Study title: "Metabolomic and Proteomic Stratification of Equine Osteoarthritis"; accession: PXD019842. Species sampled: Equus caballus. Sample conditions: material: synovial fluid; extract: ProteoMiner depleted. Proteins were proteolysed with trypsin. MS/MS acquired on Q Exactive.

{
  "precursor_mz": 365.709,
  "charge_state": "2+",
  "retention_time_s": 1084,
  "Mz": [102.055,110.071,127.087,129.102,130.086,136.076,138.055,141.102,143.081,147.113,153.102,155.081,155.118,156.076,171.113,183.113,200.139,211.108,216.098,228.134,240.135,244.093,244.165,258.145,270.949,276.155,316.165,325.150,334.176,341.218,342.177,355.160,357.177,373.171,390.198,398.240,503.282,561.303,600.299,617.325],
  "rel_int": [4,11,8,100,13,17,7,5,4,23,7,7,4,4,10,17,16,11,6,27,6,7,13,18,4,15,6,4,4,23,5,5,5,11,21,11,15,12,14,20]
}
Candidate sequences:
  (+57.02)-AVLGDAK | 50%
  VAAVNEK | 15%
The evidence is split between these peptides.
Precursor neutral mass: 729.403 Da
Interpreted peaks under the best match:
y1-H2O 129.102
y1-NH3 130.086
y1 147.113
a2 200.139
b2 228.134
int(GDA) 244.093
b3 341.218
int(LGDA) 357.177
y4-NH3 373.171
y4 390.198
b4 398.240
y5 503.282